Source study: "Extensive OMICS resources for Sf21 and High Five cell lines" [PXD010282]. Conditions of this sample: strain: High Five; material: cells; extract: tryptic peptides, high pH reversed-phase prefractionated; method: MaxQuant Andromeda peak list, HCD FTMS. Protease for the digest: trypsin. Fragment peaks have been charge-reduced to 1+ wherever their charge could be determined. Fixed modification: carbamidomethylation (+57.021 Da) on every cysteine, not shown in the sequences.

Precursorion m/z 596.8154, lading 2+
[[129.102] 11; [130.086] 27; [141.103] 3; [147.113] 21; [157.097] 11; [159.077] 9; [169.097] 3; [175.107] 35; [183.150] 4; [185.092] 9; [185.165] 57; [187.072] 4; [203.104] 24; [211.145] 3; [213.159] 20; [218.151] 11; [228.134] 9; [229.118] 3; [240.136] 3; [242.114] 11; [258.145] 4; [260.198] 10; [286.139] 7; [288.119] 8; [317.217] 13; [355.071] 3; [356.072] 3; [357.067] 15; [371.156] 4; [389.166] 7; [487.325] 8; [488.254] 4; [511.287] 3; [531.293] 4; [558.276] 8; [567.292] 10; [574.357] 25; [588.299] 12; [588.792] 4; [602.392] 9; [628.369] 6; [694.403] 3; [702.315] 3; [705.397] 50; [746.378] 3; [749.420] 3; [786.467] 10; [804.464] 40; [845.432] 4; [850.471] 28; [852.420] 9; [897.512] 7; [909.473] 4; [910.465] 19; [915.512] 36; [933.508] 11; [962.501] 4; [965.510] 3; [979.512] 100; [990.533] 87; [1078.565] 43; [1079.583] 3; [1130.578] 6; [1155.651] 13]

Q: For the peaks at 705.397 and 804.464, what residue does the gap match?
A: The gap is 99.067, which matches valine (V), residue mass 99.068.

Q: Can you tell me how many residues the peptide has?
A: The peptide is 12 residues long.

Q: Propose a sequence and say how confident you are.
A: TTGEVMSGIVAK 99%

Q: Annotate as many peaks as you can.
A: 129.10 is y(1)-18; 130.09 is y(1)-17; 147.11 is y(1); 159.08 is internal-TG; 175.11 is a(2); 185.09 is b(2)-18; 185.17 is internal-IV-28; 187.07 is internal-GE; 203.10 is b(2); 213.16 is internal-IV; 218.15 is y(2); 229.12 is internal-EV; 240.14 is internal-SGI-18; 242.11 is b(3)-18; 258.15 is internal-SGI; 286.14 is internal-GEV; 288.12 is internal-TGE; 317.22 is y(3); 371.16 is b(4)-18; 389.17 is b(4); 487.33 is y(5); 574.36 is y(6); 588.30 is precursor-17(2+); 705.40 is y(7); 804.46 is y(8); 933.51 is y(9); 990.53 is y(10)